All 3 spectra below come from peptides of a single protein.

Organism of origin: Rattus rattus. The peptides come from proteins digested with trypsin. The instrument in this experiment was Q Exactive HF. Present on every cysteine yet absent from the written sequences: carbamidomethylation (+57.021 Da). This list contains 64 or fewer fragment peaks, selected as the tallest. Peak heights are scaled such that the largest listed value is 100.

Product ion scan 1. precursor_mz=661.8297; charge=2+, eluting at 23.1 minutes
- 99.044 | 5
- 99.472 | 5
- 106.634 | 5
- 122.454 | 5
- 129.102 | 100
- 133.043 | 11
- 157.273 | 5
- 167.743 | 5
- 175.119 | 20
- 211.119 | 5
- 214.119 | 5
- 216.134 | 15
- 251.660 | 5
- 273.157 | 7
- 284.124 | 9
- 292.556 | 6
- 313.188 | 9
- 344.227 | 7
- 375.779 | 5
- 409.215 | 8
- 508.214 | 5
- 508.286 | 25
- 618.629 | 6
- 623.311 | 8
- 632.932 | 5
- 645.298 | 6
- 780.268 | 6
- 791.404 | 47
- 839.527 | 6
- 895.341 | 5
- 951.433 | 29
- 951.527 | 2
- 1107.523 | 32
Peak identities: y1 175.119 | y3 409.215 | y4 508.286 | y5 623.311 | y7 791.404 | y8 951.433 | y10 1107.523 | b2 216.134 | b3 273.157 | int PAD 284.124 | Imm-C(cam) 133.043
Putative IDs:
* SKGVCPADVAYR (0.99)

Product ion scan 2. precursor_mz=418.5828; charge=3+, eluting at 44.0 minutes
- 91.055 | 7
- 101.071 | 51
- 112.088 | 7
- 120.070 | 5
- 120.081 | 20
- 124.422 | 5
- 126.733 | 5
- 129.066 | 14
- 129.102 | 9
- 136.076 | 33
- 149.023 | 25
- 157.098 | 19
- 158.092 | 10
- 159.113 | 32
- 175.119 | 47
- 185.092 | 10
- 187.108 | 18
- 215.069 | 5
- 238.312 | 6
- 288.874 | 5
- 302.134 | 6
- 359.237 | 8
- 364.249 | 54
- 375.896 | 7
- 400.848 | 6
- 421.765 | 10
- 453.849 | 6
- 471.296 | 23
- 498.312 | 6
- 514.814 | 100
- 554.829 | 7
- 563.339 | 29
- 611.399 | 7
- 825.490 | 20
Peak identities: y1 175.119 | y3 359.237 | y6 2+ 364.249 | y7 2+ 421.765 | y8 2+ 471.296 | y9 2+ 514.814 | y10 2+ 563.339 | y10 3+ 375.896 | b2 129.066 | y1-NH3 158.092 | y4-NH3 498.312 | y5-NH3 611.399 | y7-NH3 825.490 | y10-NH3 2+ 554.829 | a2 101.071 | int PS-CO 157.098 | int SV-CO 159.113 | int PS 185.092 | int SV 187.108 | int SVD 302.134 | Imm-R-NH3 112.088
Putative IDs:
* GAPSVDVLRALR (0.99)

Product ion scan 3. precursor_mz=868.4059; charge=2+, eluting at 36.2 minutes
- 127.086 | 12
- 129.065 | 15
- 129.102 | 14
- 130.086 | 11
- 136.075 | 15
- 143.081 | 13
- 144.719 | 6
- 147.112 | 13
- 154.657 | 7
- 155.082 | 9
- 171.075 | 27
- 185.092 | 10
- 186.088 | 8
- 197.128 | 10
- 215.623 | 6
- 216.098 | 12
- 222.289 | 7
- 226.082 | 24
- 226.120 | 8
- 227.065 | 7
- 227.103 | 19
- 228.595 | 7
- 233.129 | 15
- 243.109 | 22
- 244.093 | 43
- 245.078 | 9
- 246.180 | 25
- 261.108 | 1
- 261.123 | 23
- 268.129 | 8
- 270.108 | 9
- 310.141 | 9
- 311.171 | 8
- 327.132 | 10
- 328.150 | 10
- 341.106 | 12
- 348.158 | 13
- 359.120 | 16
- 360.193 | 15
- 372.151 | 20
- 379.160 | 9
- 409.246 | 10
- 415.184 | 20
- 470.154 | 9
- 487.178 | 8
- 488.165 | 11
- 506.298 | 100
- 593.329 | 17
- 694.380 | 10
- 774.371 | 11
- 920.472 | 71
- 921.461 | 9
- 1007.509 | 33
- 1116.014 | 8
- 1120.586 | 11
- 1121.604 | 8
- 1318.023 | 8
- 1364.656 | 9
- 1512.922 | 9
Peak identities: y1 147.112 | y2 246.180 | y3 409.246 | y4 506.298 | y5 593.329 | y6 694.380 | y8 920.472 | y9 1007.509 | y10 1120.586 | y12 1364.656 | b2 129.065 | b3 243.109 | b4 372.151 | b5 487.178 | y1-H2O 129.102 | y1-NH3 130.086 | b3-NH3 226.082 | b5-NH3 470.154 | int SP 185.092 | int AN 186.088 | int NE-CO 216.098 | int ED-H2O 227.065 | int PE 227.103 | int PY-CO 233.129 | int NE 244.093 | int ED 245.078 | int PY 261.123 | int PET-H2O 310.141 | int PET 328.150 | int NED-H2O 341.106 | int SPY 348.158 | int NED 359.120 | int PYV 360.193 | int SPET 415.184 | int NEDE 488.165 | Imm-Y 136.075
Putative IDs:
* GANEDELSPETSPYVK (0.99)

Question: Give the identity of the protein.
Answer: Collagen type XI alpha 2 chain (Col11a2, A0ABK0M6S3, Rattus norvegicus).